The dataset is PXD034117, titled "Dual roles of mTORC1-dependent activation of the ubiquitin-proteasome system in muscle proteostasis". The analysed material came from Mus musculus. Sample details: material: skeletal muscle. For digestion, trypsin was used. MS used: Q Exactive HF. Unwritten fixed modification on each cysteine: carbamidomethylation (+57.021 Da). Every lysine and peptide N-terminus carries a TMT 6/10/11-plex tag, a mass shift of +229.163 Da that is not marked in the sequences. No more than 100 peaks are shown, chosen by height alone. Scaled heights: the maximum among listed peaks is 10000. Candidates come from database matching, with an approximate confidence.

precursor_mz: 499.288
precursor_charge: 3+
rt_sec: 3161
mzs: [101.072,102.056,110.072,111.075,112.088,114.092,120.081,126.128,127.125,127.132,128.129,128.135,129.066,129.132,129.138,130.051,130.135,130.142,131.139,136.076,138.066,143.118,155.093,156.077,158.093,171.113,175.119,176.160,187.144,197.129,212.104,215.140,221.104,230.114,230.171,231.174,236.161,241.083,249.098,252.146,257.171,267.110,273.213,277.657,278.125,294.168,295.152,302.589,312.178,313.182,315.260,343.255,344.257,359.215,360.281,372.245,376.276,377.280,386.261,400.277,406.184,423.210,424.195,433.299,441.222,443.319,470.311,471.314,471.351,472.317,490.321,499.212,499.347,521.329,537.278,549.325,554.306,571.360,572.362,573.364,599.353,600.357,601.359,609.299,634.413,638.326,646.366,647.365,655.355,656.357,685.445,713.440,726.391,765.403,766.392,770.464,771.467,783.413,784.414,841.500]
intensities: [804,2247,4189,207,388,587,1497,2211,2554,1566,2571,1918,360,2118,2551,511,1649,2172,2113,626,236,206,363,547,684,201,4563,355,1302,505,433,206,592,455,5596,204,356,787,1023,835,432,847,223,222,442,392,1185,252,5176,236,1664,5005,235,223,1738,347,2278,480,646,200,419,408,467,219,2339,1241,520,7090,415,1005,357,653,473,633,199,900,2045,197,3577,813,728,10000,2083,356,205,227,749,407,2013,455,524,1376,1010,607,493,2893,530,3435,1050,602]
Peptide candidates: {"LQELGATLEHR": "99%"}
Modified residues: only the fixed ones
Elemental formula: C62[13C]4H111N18[15N]O20
Calculated monoisotopic mass: 1494.8357 Da
Matched intensity: 83%
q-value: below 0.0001
Protein match: Thiamine-triphosphatase (Thtpa, Q8JZL3)
Residues: 22-32
Residues whose order the peaks leave open: none
Ion assignments: 101.072 is immonium Q, 102.056 is immonium E, 110.072 is immonium H, 111.075 is immonium H M+1, 112.088 is immonium R-NH3, 126.128 is tag reporter, 127.125 is tag reporter, 127.132 is tag reporter, 128.129 is tag reporter, 128.135 is tag reporter, 129.066 is internal-GA, 129.132 is tag reporter, 129.138 is tag reporter, 130.135 is tag reporter, 130.142 is tag reporter, 131.139 is tag reporter, 143.118 is internal-LG-CO, 158.093 is y1-NH3, 171.113 is internal-LG, 175.119 is y1, 187.144 is internal-TL-CO, 197.129 is internal-TL-H2O, 212.104 is internal-GAT-H2O, 215.140 is internal-TL, 230.114 is internal-GAT, 230.171 is intact tag, 231.174 is intact tag M+1, 249.098 is internal-EH-H2O, 267.110 is internal-EH, 277.657 is y4(2+), 294.168 is y2-H2O, 295.152 is y2-NH3, 312.178 is y2, 313.182 is y2 M+1, 315.260 is a1, 343.255 is b1, 344.257 is b1 M+1, 423.210 is y3-H2O, 424.195 is y3-NH3, 441.222 is y3, 443.319 is a2, 471.314 is b2, 472.317 is b2 M+1, 537.278 is y4-NH3, 554.306 is y4, 572.362 is a3, 573.364 is a3 M+1, 600.357 is b3, 601.359 is b3 M+1, 638.326 is y5-NH3, 655.355 is y5, 656.357 is y5 M+1, 685.445 is a4, 713.440 is b4, 726.391 is y6, 765.403 is y7-H2O, 766.392 is y7-NH3, 770.464 is b5, 771.467 is b5 M+1, 783.413 is y7, 784.414 is y7 M+1, 841.500 is b6